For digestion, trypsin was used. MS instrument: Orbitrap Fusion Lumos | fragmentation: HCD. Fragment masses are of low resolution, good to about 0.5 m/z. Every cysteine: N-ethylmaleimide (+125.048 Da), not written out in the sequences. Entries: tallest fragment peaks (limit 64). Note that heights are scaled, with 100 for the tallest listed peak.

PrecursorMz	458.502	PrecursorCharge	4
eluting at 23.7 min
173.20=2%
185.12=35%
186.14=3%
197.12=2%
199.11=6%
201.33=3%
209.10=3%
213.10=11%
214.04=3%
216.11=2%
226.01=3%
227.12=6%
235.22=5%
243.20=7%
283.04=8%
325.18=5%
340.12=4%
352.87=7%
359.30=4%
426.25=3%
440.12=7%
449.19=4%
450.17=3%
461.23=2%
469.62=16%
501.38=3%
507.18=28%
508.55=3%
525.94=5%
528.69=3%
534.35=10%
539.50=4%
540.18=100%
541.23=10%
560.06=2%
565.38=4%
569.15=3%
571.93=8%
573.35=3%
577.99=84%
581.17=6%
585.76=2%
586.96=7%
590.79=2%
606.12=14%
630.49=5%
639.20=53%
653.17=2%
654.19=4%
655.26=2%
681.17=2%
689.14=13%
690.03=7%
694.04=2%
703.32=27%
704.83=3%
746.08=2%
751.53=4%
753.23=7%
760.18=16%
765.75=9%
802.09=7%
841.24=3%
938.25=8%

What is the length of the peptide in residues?
16 residues long.

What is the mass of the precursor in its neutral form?
That works out to 1829.979 Da: (m/z − 1.00728) × 4.

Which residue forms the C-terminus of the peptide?
It is lysine (K).

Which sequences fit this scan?
VLVNKPELPHHEFGSK, probability 99%

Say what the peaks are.
590.79 is y10(2+); 639.20 is y11(2+); 703.32 is y12(2+); 760.18 is y13(2+); 540.18 is y14(3+); 577.99 is y15(3+); 213.10 is b2; 426.25 is b4; 216.11 is y2-18; 534.35 is y14-18(3+); 185.12 is a2; 469.62 is y8(2+) or y12(3+)

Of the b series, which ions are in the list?
b2 and b4.

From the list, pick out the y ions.
y10, y11, y12, y13, y14 and y15.